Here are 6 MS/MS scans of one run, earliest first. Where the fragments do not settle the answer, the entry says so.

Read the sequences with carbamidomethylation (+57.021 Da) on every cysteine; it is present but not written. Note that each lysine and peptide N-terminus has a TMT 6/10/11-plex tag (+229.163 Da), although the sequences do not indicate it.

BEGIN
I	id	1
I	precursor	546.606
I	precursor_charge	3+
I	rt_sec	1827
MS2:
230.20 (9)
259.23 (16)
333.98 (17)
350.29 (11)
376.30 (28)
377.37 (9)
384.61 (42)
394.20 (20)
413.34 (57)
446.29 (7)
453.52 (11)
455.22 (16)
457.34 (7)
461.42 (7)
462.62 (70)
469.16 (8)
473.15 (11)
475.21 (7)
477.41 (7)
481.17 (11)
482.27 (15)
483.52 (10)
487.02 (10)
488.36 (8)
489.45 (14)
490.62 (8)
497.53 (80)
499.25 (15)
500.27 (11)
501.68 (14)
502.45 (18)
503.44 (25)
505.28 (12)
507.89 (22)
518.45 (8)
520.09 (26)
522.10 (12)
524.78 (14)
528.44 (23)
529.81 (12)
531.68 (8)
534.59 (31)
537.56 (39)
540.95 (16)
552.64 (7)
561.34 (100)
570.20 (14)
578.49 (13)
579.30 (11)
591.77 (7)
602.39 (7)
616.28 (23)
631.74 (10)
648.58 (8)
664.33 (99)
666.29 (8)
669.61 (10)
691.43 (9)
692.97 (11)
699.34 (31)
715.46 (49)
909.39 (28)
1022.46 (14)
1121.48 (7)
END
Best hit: AT(ph)PSENLVPSSAR
Conf.: near certain, 98%
Also possible: none close
Modifications: phosphorylation on T2
Chemical formula: C63[13C]4H114N18[15N]O26P
Monoisotopic mass: 1636.8025 Da
Bonds covered: 6 of 12
Observed mass: 1636.796 Da
Fragment annotation:
259.23  y5 2+
413.34  y8-H2O 2+
446.29  b6-H2O 2+
455.22  b6 2+
462.62  b7-H3PO4 2+
481.17  b3-H3PO4
482.27  b2
487.02  y9 2+
499.25  y5-H2O
540.95  precursor-H2O 3+
616.28  y6
666.29  b4
669.61  y12 2+
909.39  b6
1022.46  b7
1121.48  b8

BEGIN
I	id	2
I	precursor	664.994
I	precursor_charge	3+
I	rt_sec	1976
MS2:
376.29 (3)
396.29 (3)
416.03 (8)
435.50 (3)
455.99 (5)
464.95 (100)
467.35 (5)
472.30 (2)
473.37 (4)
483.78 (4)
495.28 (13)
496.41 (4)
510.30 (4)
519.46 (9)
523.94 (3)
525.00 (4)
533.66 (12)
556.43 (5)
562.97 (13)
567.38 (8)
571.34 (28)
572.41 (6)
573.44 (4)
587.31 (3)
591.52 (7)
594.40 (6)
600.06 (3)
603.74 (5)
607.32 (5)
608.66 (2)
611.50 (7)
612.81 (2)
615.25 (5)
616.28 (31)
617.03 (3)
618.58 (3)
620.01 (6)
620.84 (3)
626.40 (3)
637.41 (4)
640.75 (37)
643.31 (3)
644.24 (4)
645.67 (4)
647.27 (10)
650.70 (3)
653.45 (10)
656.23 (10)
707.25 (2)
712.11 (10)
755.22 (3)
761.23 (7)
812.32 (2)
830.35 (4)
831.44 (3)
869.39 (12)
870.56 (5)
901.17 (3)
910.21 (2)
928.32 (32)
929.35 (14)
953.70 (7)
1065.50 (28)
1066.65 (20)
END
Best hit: QNVPSGGPVPS(ph)PQTYR
Conf.: very likely, 95%
Also possible: none close
Modifications: phosphorylation on S11
Chemical formula: C81[13C]4H135N23[15N]O29P
Monoisotopic mass: 1991.9669 Da
Bonds covered: 6 of 15
Observed mass: 1991.960 Da
Fragment annotation:
416.03  y6 2+ or y7-H3PO4 2+
464.95  y7 2+ or y8-H3PO4 2+
472.30  b2
533.66  b9 2+
562.97  y9 2+
567.38  y4
571.34  b3
572.41  b3 13C
616.28  b11-H3PO4 2+
647.27  y5-NH3
656.23  b11-H2O 2+
712.11  y13 2+ or y14-H3PO4 2+
812.32  b6
830.35  y7-H3PO4
831.44  y7-H3PO4 13C
869.39  b7
870.56  b7 13C
928.32  y7
929.35  y7 13C
1065.50  b9
1066.65  b9 13C

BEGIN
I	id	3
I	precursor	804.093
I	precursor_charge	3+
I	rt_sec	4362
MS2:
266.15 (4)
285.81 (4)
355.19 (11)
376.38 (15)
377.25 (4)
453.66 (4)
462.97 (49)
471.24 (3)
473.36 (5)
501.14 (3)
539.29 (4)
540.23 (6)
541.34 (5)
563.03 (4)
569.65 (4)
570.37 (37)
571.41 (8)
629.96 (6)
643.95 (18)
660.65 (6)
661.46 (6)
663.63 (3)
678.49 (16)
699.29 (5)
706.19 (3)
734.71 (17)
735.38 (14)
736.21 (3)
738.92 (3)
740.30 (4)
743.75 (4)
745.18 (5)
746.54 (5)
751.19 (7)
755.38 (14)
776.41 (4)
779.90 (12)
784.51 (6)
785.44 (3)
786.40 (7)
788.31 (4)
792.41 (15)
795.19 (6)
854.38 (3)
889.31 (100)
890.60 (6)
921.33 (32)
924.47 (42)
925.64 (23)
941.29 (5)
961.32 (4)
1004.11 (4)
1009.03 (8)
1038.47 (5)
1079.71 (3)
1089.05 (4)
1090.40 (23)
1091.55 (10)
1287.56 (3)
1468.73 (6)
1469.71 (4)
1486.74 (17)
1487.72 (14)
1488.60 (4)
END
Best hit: STT(ph)PPPAEPVSLPQEPPK
Conf.: toss-up, 60%
Also possible: ST(ph)TPPPAEPVSLPQEPPK - long shot, 25%; S(ph)TTPPPAEPVSLPQEPPK - long shot, 15%
Positional isomers that this scan does not fully resolve.
Observed mass: 2409.257 Da
Fragment annotation (top candidate):
285.81  y3 2+
376.38  y1
377.25  y1 13C
462.97  y6 2+
473.36  y2
501.14  b3-H3PO4
563.03  y8 2+
570.37  y3
571.41  y3 13C
643.95  b10 2+
678.49  b11-H2O 2+ or b4-H2O
699.29  y4
734.71  b12-H2O 2+
792.41  b6-H3PO4 or b13 2+
890.60  b6
921.33  b15 2+
924.47  y6
925.64  y6 13C
961.32  b7
1009.03  b17-H2O 2+
1090.40  b8
1091.55  b8 13C
1468.73  b12-H2O
1469.71  b12-H2O 13C
1486.74  b12
1487.72  b12 13C

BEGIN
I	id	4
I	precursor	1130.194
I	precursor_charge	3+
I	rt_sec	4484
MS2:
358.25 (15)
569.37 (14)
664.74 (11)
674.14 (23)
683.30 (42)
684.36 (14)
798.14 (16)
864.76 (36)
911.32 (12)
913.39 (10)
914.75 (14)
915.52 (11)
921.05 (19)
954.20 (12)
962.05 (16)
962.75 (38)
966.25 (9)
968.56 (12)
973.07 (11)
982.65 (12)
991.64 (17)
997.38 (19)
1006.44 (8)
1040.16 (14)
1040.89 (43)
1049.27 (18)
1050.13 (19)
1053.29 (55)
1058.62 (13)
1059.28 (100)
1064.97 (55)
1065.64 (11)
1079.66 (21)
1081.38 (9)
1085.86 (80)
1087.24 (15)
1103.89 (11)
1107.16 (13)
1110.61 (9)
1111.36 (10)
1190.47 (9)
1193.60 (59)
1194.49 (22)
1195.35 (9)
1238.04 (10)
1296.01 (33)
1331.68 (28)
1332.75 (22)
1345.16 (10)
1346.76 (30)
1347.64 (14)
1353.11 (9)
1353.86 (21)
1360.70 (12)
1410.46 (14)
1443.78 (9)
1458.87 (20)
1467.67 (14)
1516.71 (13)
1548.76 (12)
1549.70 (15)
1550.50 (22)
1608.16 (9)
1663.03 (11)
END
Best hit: QPPGTQQSHSS(ph)PGEITSS(ph)PQGLDNPALLR
Conf.: toss-up, 55%
Also possible: QPPGTQQSHS(ph)SPGEITSS(ph)PQGLDNPALLR - long shot, 15%; QPPGTQQSHSS(ph)PGEITS(ph)SPQGLDNPALLR - long shot, 10%
Positional isomers that this scan does not fully resolve.
Observed mass: 3387.560 Da
Fragment annotation (top candidate):
358.25  b1
569.37  y5
683.30  y6
684.36  y6 13C
798.14  y7
864.76  b14 2+
911.32  y8
921.05  b15 2+
962.75  b16-H2O 2+ or b16-NH3 2+
966.25  b7 or b17-H3PO4 2+
968.56  y9
973.07  y18 2+
1053.29  b8
1190.47  b9 or b21-H3PO4 2+
1193.60  y11
1194.49  y11 13C
1296.01  b22 2+
1353.86  b23 2+
1360.70  y12
1443.78  b12-H3PO4
1467.67  y27 2+
1548.76  y14
1608.16  b28 2+

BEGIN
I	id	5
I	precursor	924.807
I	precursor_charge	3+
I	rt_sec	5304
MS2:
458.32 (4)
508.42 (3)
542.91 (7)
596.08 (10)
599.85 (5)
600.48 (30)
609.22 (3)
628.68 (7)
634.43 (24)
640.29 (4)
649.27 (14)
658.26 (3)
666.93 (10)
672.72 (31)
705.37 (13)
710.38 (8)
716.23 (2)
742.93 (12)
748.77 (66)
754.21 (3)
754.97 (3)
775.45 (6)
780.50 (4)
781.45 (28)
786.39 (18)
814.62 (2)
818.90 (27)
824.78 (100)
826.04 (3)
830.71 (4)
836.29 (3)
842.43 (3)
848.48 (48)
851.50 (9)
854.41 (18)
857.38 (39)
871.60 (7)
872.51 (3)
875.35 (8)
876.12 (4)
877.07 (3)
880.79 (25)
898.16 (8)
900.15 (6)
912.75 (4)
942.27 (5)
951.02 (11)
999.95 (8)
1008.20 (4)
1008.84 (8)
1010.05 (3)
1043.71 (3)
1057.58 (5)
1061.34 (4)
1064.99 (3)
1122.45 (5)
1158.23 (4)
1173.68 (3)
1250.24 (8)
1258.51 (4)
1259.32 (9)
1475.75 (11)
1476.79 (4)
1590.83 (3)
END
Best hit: VETVKS(ph)DNKDDDIDIDAI
Conf.: likely, 70%
Also possible: VET(ph)VKSDNKDDDIDIDAI - long shot, 25%
Positional isomers that this scan does not fully resolve.
Observed mass: 2771.399 Da
Fragment annotation (top candidate):
458.32  b2
508.42  b5 2+
542.91  b6-H3PO4 2+
596.08  b10-H3PO4 3+
600.48  b7-H3PO4 2+
634.43  b11-H3PO4 3+
649.27  b7 2+
658.26  b4
705.37  b12 3+
748.77  b14-H3PO4 3+
781.45  b14 3+
824.78  b16-H3PO4 3+
836.29  b9-H3PO4 2+
848.48  b17-H3PO4 3+
857.38  b16 3+
951.02  b11-H3PO4 2+
999.95  b11 2+
1008.84  b12-H3PO4 2+
1057.58  b12 2+
1064.99  b13-H3PO4 2+
1158.23  y16 2+
1173.68  y17-H3PO4 2+
1475.75  y11
1476.79  y11 13C
1590.83  y12

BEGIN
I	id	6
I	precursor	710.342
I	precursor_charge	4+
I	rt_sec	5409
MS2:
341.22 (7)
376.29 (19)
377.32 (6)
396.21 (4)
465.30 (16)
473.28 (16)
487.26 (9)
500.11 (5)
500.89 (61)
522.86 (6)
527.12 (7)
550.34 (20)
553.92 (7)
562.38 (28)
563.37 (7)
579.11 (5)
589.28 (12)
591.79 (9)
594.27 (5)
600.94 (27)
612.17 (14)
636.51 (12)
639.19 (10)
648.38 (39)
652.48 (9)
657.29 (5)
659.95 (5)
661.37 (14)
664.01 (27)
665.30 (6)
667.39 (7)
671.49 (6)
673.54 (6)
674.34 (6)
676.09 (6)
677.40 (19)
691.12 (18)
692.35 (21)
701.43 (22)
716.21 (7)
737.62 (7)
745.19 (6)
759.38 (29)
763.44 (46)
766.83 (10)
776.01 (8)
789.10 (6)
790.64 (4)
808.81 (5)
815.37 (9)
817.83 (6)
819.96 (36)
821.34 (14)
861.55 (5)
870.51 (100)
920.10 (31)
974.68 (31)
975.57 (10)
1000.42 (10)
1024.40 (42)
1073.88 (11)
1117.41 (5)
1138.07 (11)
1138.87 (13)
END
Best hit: MVEPENAVTITPLRPEDDYS(ph)PR
Conf.: toss-up, 50%
Also possible: MVEPENAVTITPLRPEDDY(ph)SPR - long shot, 30%; MVEPENAVTIT(ph)PLRPEDDYSPR - long shot, 10%
Positional isomers that this scan does not fully resolve.
Observed mass: 2837.339 Da
Fragment annotation (top candidate):
341.22  y3-H3PO4
500.89  b7 2+
589.28  b3
664.01  y11-H3PO4 2+
763.44  y12 2+
815.37  b5
819.96  y13 2+
870.51  y14 2+
920.10  y15 2+
1000.42  b7

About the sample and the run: Organism of origin: Homo sapiens. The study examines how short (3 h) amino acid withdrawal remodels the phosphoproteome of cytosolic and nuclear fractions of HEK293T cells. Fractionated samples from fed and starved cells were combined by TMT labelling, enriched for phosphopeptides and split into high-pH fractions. Experimental condition: strain: HEK293T; material: cells; extract: phosphopeptide enrichment (Fe-NTA); fraction: 4. Digestion: trypsin. Run on Orbitrap Fusion Lumos, fragmented with CID. Fragments were measured at unit resolution, so match them within 0.5 m/z.